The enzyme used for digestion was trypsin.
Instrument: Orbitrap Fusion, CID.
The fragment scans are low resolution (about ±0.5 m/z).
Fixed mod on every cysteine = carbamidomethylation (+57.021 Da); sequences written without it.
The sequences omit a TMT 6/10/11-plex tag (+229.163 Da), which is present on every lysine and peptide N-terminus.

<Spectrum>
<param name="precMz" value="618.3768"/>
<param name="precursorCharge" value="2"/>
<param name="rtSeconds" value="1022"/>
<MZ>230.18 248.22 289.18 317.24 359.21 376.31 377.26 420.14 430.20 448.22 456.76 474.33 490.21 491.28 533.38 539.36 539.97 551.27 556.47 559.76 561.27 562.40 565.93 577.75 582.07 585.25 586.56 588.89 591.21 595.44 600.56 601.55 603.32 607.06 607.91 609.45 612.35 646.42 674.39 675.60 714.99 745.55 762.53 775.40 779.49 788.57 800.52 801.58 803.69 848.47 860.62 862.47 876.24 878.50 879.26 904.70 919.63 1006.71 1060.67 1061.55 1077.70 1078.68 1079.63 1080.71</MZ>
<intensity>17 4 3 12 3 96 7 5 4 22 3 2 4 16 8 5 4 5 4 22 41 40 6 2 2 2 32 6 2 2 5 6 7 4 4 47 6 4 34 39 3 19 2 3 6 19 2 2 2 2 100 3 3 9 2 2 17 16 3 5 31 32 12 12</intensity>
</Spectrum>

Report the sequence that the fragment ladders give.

With a charge of 2+, the precursor at m/z 618.3768 amounts to 1234.739 Da as a neutral molecule.

y ladder from the C-terminus, baseline water + proton = 19.018:
y1 376.31: +357.29 = K(+229.16)
y2 491.28: +114.97 = D
y4 675.60: +184.32 = a mass that would fit A + L/I, or P + S
y5 788.57: +112.97 = L/I
y6 919.63: +131.06 = M
From the last y ion to the intact peptide (MH+): 316.12 = S with the terminal +229.16

b-ion series, N-terminus onward, starting at 1.007 (a proton):
b1 317.24: +316.23 = S with the terminal +229.16
b2 448.22: +130.98 = M
b3 561.27: +113.05 = L/I
b4 674.39: +113.12 = L/I
b5 745.55: +71.16 = A
b6 860.62: +115.07 = D
From: last b ion; to: whole peptide (MH+ - H2O); difference: 357.12 = K(+229.16)

Result: SMLLADK, 1234.736 Da (calculated). Note that the steps do not separate L from I.

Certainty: firm, 99%
Identified fragments: 376.31 y1; 491.28 y2; 675.60 y4; 788.57 y5; 919.63 y6; 317.24 b1; 448.22 b2; 561.27 b3; 674.39 b4; 745.55 b5; 860.62 b6; 359.21 y1-NH3; 474.33 y2-NH3; 430.20 b2-H2O; 289.18 a1; 420.14 a2; 533.38 a3; 646.42 a4; 609.45 precursor-H2O²⁺; 377.26 y1 M+1